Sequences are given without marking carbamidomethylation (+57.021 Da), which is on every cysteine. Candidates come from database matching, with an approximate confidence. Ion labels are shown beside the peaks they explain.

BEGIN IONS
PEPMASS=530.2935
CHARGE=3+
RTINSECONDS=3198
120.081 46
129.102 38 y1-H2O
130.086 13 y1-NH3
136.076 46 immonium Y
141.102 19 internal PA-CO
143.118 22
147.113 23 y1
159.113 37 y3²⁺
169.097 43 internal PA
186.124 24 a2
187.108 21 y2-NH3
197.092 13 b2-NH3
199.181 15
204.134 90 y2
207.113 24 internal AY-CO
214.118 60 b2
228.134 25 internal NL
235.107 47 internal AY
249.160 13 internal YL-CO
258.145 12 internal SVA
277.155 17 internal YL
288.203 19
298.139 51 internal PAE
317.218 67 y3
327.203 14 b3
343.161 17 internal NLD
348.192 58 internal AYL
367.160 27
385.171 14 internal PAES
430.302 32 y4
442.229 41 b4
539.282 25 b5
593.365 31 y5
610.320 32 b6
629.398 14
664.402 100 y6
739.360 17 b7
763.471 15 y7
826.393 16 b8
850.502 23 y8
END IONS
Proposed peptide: VNLDPAESVAYLIGK
ID confidence: very strong
Modified residues: none
Elemental formula: C72H117N17O23
Theoretical neutral mass: 1587.8508 Da
Precursor mass error: +4.9 ppm
Matched intensity: 89%
Bond coverage: 13 of 14
Precursor neutral mass: 1587.859 Da
Order not fixed by the main ion series: V1-N2

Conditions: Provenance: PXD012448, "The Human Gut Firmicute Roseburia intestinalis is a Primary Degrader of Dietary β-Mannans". The origin of the sample is Roseburia intestinalis L1-82. Recorded for this sample: strain: L1-82; genome: PRJNA30005; medium: YCFA with 0.5% glucose; time: mid-exponential phase. The enzyme used for digestion was trypsin. Which instrument and fragmentation? Q Exactive and HCD.